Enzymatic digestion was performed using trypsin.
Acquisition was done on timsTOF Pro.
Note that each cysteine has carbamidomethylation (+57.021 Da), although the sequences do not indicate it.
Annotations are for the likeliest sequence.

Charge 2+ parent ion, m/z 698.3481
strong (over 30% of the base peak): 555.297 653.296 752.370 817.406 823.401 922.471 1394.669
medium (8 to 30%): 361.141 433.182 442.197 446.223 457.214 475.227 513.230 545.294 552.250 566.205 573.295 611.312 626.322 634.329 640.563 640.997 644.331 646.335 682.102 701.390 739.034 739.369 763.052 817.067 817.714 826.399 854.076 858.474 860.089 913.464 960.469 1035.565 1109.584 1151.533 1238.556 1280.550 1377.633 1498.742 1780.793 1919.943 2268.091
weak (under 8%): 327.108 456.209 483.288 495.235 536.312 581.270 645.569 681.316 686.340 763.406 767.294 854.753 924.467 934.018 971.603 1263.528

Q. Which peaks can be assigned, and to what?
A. 361.141 [b(4)+]; 433.182 [y(3)-H2O+]; 456.209 [b(5)-H2O+]; 545.294 [a(6)+]; 552.250 [y(4)+]; 573.295 [b(6)+]; 611.312 [y(11)++]; 626.322 [b(7)-H2O+]; 644.331 [b(7)+]; 653.296 [y(5)+]; 752.370 [y(6)+]; 823.401 [y(7)+]; 858.474 [y(8)-CH4SO+]; 922.471 [y(8)+]; 1035.565 [y(9)+]

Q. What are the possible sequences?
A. SSADIVAVTTEM[Oxidation]R, probability 0.99

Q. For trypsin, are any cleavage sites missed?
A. There are none.

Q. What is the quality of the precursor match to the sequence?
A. The m/z calculates to 698.3428, so the error is +7.5 ppm.

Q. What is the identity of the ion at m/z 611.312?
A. The ion y(11)++ gives the peak at m/z 611.312; it corresponds to the last 11 residues (ADIVAVTTEMR), charge 2+.